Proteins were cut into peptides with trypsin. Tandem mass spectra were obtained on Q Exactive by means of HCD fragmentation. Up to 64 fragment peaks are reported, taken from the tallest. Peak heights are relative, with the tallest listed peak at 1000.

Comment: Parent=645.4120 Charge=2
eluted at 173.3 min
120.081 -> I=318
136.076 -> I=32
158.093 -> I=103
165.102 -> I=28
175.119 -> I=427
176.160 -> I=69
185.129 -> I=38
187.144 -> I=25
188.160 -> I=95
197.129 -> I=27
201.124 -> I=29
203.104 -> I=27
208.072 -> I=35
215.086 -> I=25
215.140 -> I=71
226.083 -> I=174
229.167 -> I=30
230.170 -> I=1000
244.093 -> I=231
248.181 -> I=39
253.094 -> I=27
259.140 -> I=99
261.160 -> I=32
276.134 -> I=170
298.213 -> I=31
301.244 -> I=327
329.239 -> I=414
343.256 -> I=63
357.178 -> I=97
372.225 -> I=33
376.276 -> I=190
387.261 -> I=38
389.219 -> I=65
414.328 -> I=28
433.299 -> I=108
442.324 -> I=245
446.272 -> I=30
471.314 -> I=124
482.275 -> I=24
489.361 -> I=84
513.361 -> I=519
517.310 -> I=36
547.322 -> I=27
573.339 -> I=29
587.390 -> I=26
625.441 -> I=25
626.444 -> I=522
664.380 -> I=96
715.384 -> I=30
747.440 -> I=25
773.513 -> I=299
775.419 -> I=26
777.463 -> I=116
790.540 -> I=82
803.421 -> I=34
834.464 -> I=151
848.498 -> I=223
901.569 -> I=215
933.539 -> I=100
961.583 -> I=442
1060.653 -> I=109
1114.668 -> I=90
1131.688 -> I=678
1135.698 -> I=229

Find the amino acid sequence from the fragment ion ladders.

Neutral mass 1288.809 Da (precursor m/z 645.4120, 2+).

y series from the C-terminal end, starting value H2O + H+ (19.018):
y1 175.119: +156.101 = R
y? 517.310: +342.191 = a gap that fits R + W (order open)
y? 664.380: +147.070 = F
y? 777.463: +113.083 = L/I
y? 848.498: +71.035 = A
y? 961.583: +113.085 = L/I
From the final y ion to the full peptide (MH+): 328.23 = V with the terminal +229.16

Reading the b ions from the N-terminus, with a proton (1.007) as the start:
b1 329.239: +328.232 = V with the terminal +229.16
b2 442.324: +113.085 = L/I
b3 513.361: +71.037 = A
b4 626.444: +113.083 = L/I
b5 773.513: +147.069 = F
b6 901.569: +128.056 = Q
Subtract the last b ion from the whole peptide (MH+, less water): 370.24 = a gap (residues unknown)

Given the precursor mass, the b ion at 901.569 and the y ion at 175.119 break bonds that are 214.14 apart: a gap that fits L/I + T (order open)

Reading, N- to C-terminus: [+229.1629]-VLALFQ<214.14>R (unresolved stretches are given as masses). Read L as L or I.

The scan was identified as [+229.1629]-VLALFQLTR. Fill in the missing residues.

LT weighs 214.132, for the gap of 214.14.
Total: 1288.807 Da calculated, 1288.809 Da from the precursor.

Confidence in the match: near certain, 99%
Labelled peaks: imm F at 120.081 | y1-NH3 at 158.093 | y1 at 175.119 | int. LA at 185.129 | int. LT-CO at 187.144 | int. LT-H2O at 197.129 | int. LT at 215.140 | intact tag at 230.170 | y2-NH3 at 259.140 | int. LF at 261.160 | int. FQ at 276.134 | int. LAL at 298.213 | a1 at 301.244 | b1 at 329.239 | y3-NH3 at 372.225 | int. LFQ at 389.219 | a2 at 414.328 | b2 at 442.324 | b3 at 513.361 | y4 at 517.310 | b4 at 626.444 | y5 at 664.380 | b5 at 773.513 | y6 at 777.463 | y7 at 848.498 | b6 at 901.569 | y8 at 961.583